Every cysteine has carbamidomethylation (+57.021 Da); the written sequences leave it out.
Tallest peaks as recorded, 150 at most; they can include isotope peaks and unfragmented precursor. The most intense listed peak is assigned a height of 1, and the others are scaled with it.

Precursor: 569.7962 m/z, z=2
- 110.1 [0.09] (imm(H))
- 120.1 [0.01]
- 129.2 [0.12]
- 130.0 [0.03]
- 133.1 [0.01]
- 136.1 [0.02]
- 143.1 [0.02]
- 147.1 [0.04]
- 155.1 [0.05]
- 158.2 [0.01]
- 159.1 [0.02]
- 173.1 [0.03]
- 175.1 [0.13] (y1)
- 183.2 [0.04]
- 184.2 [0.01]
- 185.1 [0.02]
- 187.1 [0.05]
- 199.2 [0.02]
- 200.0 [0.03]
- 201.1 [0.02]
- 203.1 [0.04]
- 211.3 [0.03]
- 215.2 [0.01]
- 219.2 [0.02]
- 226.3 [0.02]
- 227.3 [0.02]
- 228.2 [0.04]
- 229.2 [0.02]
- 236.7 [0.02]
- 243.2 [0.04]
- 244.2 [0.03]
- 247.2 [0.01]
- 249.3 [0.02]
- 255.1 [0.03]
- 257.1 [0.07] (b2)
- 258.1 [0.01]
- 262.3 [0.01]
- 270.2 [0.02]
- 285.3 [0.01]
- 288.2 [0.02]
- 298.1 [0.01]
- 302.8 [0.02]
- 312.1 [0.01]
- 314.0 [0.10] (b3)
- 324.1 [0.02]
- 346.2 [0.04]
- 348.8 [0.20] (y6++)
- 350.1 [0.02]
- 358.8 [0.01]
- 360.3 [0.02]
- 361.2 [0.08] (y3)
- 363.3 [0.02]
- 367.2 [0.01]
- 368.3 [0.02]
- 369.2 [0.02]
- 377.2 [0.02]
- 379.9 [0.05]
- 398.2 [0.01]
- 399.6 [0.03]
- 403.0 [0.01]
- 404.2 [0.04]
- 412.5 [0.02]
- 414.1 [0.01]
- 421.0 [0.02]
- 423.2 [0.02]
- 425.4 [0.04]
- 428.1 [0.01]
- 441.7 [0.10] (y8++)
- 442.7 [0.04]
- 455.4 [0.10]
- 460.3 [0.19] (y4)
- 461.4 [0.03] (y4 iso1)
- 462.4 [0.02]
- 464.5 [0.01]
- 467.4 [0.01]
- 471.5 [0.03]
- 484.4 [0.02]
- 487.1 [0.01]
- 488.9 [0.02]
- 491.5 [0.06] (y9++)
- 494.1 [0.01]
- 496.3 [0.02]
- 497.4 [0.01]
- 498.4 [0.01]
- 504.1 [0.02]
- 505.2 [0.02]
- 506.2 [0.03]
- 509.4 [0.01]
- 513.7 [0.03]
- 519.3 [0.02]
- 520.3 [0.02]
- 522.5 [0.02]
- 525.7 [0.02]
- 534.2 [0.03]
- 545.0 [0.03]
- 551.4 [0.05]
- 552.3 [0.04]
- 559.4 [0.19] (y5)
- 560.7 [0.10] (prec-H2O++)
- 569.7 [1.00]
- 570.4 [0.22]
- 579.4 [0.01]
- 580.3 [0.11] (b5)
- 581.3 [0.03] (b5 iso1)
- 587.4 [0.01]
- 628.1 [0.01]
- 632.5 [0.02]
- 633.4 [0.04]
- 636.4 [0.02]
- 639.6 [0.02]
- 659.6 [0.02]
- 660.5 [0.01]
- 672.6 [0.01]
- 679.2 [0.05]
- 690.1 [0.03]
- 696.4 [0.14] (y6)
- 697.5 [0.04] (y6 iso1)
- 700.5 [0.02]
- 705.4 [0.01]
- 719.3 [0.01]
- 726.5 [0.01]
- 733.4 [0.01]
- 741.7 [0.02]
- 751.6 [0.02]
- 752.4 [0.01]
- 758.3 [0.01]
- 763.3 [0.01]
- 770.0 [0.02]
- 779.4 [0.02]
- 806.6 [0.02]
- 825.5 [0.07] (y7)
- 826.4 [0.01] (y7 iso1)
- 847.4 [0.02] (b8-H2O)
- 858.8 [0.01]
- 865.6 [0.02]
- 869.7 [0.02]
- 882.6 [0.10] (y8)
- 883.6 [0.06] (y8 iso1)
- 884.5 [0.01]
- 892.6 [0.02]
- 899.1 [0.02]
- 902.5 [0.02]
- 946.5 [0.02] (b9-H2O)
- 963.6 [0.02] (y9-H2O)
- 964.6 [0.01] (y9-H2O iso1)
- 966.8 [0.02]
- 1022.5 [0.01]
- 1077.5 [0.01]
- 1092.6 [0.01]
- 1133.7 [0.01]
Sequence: (fo)-EVGEHVVSVR, 75%; something unlisted, 25%
Neutral mass: 1137.578 Da

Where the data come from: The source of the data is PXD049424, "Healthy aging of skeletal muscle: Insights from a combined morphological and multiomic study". Sample organism: Homo sapiens. Peptides were produced with trypsin as the protease. The measurements used Orbitrap Fusion Lumos as the mass spectrometer and HCD for fragmentation. The fragment scans are low resolution (about ±0.5 m/z).